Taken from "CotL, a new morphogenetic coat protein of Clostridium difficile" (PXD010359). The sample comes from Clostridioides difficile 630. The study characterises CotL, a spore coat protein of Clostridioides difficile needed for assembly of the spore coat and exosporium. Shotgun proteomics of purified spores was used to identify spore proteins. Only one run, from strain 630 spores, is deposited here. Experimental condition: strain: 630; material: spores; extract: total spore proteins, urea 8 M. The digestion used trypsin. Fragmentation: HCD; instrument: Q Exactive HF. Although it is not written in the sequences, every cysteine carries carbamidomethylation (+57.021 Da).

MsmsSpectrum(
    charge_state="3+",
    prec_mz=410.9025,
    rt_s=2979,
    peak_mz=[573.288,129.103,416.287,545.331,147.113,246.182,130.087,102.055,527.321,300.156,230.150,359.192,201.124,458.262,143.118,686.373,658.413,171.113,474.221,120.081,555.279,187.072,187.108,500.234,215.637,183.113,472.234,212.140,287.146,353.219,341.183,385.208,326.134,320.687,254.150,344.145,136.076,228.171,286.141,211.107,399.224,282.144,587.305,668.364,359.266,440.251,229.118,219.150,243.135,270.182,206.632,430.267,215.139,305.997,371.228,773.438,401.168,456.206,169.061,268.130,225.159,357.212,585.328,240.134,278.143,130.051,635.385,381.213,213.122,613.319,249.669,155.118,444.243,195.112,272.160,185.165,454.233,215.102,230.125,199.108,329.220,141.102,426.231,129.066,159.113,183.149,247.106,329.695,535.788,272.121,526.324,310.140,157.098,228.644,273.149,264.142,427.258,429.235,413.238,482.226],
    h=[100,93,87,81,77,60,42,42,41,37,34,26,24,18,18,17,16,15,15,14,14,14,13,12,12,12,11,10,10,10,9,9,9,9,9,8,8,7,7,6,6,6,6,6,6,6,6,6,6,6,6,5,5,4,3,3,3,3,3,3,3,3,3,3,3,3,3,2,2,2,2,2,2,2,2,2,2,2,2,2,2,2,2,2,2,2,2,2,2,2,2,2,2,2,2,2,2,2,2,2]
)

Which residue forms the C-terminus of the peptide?
Lysine (K).

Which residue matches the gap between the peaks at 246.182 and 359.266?
The spacing of 113.084 matches leucine or isoleucine (L/I), whose residue mass is 113.084.

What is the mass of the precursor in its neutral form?
1229.686 Da, which is the difference m/z − 1.00728 multiplied by 3.

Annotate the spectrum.
y1 = 147.113; y2 = 246.182; y3 = 359.266; y4 = 416.287; y5 = 545.331; y6 = 658.413; y7 = 773.438; b2 = 230.150; b3 = 359.192; b4 = 458.262; b5 = 573.288; b5++ = 287.146; b6 = 686.373; y1-H2O = 129.103; y1-NH3 = 130.087; y2-H2O = 228.171; y5-H2O = 527.321; b2-H2O = 212.140; b2-NH3 = 213.122; b3-H2O = 341.183; b4-H2O = 440.251; b5-H2O = 555.279; b5-H2O++ = 278.143; b6-H2O = 668.364; a4 = 430.267; int(GL-CO) = 143.118; int(EG-H2O) = 169.061; int(GL) = 171.113; int(EG) = 187.072; int(VD-CO) = 187.108; int(EV-CO) = 201.124; int(EV-H2O) = 211.107; int(VD) = 215.102; int(IE-CO) = 215.139; int(EV) = 229.118; int(IE) = 243.135; int(GLV) = 270.182; int(IEG-H2O) = 282.144; int(IEG) = 300.156; int(EVD-H2O) = 326.134; int(EVD) = 344.145; int(KEV) = 357.212; int(EGLV) = 399.224; int(IEGL) = 413.238; E immonium = 102.055

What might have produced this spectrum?
TKEVDIEGLVK - very high, 99%